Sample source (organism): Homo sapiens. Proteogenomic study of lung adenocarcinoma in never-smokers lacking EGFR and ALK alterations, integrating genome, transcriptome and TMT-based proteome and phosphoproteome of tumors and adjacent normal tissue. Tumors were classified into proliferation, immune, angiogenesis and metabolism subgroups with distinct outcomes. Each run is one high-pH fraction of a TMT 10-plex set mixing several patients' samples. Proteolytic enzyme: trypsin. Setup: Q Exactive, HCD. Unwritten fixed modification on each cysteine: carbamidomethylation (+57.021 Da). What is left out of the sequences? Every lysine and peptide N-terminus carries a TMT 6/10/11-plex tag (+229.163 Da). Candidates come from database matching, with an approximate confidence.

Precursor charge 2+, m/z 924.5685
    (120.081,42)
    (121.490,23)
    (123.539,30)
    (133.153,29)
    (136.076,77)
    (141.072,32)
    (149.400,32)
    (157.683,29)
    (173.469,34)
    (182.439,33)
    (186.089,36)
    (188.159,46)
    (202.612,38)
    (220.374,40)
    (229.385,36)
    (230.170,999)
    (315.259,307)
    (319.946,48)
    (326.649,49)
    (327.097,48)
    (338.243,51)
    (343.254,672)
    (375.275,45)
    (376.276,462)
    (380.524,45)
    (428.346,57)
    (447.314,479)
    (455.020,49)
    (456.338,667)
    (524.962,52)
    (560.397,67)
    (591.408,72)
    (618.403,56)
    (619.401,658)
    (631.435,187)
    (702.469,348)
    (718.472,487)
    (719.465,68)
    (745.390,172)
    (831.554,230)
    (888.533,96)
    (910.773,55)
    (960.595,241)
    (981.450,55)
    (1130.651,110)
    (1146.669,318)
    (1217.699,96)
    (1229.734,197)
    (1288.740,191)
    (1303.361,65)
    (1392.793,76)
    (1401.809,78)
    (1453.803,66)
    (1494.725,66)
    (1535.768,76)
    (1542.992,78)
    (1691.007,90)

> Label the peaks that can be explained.
136.076 -> imm(Y); 230.170 -> tag ion; 315.259 -> a1; 343.254 -> b1; 376.276 -> y1; 428.346 -> a2; 447.314 -> y2; 456.338 -> b2; 560.397 -> y3; 591.408 -> a3; 619.401 -> b3; 631.435 -> y4; 702.469 -> y5; 718.472 -> b4; 831.554 -> b5; 888.533 -> y7; 960.595 -> b6; 1130.651 -> y9; 1146.669 -> b8; 1217.699 -> b9; 1229.734 -> y10; 1288.740 -> b10; 1392.793 -> y11; 1401.809 -> b11

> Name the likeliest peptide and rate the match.
LLYVLEADAAIAK
Confidence: very strong
Runners-up: nothing close

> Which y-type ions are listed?
y1, y2, y3, y4, y5, y7, y9, y10 and y11.

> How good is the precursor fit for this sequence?
The computed m/z is 924.5660; the error is therefore +2.7 ppm.

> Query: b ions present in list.
b1, b2, b3, b4, b5, b6, b8, b9, b10 and b11.

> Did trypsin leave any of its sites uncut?
Zero.